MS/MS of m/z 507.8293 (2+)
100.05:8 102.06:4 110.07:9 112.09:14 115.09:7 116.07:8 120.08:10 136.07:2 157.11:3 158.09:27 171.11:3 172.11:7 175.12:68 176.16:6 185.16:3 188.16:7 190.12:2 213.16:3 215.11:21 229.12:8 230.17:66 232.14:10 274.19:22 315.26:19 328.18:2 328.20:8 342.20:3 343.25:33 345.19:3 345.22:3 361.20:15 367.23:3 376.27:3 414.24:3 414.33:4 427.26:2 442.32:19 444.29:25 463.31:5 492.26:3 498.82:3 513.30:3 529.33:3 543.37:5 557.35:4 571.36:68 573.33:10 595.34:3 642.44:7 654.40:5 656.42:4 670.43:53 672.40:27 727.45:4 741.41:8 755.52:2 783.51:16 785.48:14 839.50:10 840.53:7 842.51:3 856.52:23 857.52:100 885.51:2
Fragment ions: 175.12 = y1 +R, 232.14 = y2 +G, 345.22 = y3 +L, 444.29 = y4 +V, 573.33 = y5 +E, 672.40 = y6 +V, 343.25 = b1 +(tmt)-L, 442.32 = b2 +V, 571.36 = b3 +E, 670.43 = b4 +V, 783.51 = b5 +L, 840.53 = b6 +G, 157.11 = y1-H2O, 158.09 = y1-NH3, 215.11 = y2-NH3, 328.20 = y3-NH3, 427.26 = y4-NH3, 315.26 = a1, 414.33 = a2, 543.37 = a3, 642.44 = a4, 755.52 = a5, 498.82 = p-H2O++, 171.11 = internal-LG, 185.16 = internal-VL-CO, 213.16 = internal-VL, 229.12 = internal-VE, 342.20 = internal-EVL, 102.06 = E immonium, 112.09 = R-NH3 immonium, 230.17 = tag ion
Call: (tmt)-LVEVLGR, toss-up, 50% or (tmt)-LVEVIGR, toss-up, 50%
I/L variants: identical fragment masses.

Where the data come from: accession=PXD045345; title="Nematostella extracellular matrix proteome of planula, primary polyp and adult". Species of origin: Nematostella vectensis. Enzyme used for proteolysis: trypsin. Which instrument? Q Exactive.